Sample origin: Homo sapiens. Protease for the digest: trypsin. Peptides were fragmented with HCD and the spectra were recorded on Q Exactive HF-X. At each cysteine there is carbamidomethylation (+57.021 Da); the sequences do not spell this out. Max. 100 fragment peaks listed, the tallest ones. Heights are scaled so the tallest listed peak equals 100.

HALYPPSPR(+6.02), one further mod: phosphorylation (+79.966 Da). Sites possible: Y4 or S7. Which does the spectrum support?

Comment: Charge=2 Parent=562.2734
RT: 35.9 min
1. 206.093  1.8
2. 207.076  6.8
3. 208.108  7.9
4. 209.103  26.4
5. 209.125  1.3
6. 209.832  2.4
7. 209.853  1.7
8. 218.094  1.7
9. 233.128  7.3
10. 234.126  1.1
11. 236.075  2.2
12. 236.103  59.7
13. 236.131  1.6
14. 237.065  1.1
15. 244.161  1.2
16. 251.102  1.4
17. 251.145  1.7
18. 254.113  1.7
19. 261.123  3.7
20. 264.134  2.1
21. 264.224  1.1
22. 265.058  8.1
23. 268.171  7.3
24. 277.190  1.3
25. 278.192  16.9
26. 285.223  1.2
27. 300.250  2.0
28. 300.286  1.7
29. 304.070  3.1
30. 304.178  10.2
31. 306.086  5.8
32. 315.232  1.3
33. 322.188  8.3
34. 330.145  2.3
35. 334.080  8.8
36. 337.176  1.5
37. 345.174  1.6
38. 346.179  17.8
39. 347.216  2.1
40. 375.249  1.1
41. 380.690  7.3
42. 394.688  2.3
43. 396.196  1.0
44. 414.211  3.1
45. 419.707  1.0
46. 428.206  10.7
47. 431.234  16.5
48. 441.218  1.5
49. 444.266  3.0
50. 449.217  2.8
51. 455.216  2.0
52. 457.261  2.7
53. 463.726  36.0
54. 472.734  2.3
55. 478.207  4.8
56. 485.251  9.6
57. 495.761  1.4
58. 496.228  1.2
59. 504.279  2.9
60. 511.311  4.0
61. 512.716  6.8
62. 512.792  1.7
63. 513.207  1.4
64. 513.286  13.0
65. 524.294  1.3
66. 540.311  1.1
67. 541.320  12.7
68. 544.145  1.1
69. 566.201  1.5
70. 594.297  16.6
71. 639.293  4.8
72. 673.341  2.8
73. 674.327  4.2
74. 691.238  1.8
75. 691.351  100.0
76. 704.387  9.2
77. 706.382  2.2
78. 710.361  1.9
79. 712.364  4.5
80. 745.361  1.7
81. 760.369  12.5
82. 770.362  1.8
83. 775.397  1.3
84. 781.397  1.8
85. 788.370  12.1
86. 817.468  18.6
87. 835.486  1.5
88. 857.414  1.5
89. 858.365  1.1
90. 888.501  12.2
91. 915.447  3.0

The modification is assigned to S7: HALYPPS(+79.97)PR(+6.02). With the modification on S7 there is a fit to b(4) at 485.251 and y(5) at 639.293; with it on Y4 there is not.

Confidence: 99%
Matched peaks: 278.192 [y(2)]; 639.293 [y(5)]; 915.447 [y(7)]; 209.103 [b(2)]; 322.188 [b(3)]; 485.251 [b(4)]; 347.216 [y(3)-H3PO4]; 444.266 [y(4)-H3PO4]; 541.320 [y(5)-H3PO4]; 704.387 [y(6)-H3PO4]; 817.468 [y(7)-H3PO4]; 449.217 [y(7)-H2O++]; 888.501 [y(8)-H3PO4]; 304.178 [b(3)-H2O]; 234.126 [b(4)-H2O++]; 513.286 [prec-H3PO4++]